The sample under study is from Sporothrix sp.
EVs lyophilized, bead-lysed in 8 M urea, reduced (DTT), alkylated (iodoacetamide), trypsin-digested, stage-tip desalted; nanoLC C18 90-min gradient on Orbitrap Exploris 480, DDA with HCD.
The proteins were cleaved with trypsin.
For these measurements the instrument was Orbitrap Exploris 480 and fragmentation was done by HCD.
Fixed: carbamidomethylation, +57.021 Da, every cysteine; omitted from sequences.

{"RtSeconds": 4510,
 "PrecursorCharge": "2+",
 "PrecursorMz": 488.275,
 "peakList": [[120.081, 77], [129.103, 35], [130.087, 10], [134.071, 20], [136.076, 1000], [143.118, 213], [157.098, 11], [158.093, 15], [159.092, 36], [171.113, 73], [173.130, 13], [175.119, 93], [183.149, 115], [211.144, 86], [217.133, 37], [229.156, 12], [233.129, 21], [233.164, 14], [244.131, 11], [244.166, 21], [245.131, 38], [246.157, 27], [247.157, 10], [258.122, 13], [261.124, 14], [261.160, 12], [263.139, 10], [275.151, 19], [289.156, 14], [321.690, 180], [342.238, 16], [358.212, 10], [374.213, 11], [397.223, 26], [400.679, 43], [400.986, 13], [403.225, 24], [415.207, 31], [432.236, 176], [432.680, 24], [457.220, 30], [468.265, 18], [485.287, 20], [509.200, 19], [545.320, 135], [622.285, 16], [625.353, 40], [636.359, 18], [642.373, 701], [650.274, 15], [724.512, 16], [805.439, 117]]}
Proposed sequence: GIYPLWAR
Conf.: 0.50
Also possible: GLYPLWAR (confidence 0.50)
These differ only by I and L, which have the same mass.
Observed mass: 974.535 Da
Peaks accounted for (first sequence):
136.076	immonium Y
642.373	y5+
143.118	a2+
321.690	y5++
432.236	y3+
545.320	y4+
805.439	y6+
183.149	int(PL-CO)
175.119	y1+
211.144	int(PL)
171.113	b2+
625.353	y5-NH3+
159.092	immonium W
415.207	y3-NH3+
246.157	y2+
397.223	int(PLW)
403.225	y6++
233.129	int(YP-CO)
158.093	y1-NH3+
261.124	int(YP)
258.122	int(WA)
247.157	y2+ isotope